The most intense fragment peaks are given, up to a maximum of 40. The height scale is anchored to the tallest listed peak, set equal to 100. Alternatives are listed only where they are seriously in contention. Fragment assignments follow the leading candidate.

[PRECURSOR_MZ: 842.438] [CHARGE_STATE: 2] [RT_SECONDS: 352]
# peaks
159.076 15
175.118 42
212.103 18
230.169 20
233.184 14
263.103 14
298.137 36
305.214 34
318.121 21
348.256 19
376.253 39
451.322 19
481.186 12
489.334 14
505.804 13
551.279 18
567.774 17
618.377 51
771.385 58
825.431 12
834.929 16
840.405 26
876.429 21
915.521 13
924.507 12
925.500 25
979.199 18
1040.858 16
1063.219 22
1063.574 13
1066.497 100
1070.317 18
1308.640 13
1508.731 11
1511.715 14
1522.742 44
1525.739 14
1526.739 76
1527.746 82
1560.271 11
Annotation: {"y1+": 175.118, "y7+": 840.405, "y9+": 1066.497, "y11+": 1308.640, "b1+": 376.253, "b2+": 489.334, "b3+": 618.377, "b6+": 915.521, "y2-NH3+": 318.121, "y3-NH3+": 481.186, "a1+": 348.256, "internal PEA": 298.137, "tag ion": 305.214}
Proposed sequence: (+304.21)-ALEPEAASIYC(+57.02)R
Probability correct: 0.99
Mods: a TMTpro tag on the N-terminus and carbamidomethylation on C11
Molecular formula: C67[13C]7H119N17[15N]2O23S
Share of listed intensity explained: 40%
Measured neutral mass: 1682.861 Da
Cleavage: one end was not made by the enzyme

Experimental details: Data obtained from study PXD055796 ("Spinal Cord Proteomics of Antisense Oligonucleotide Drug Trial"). Species of origin: Homo sapiens. Experimental condition: run type: fraction series; material: spinal cord tissue; extract: high-pH reversed-phase peptide fraction; fraction: 60. Digestion enzyme: trypsin. These are HCD spectra acquired on Orbitrap Astral.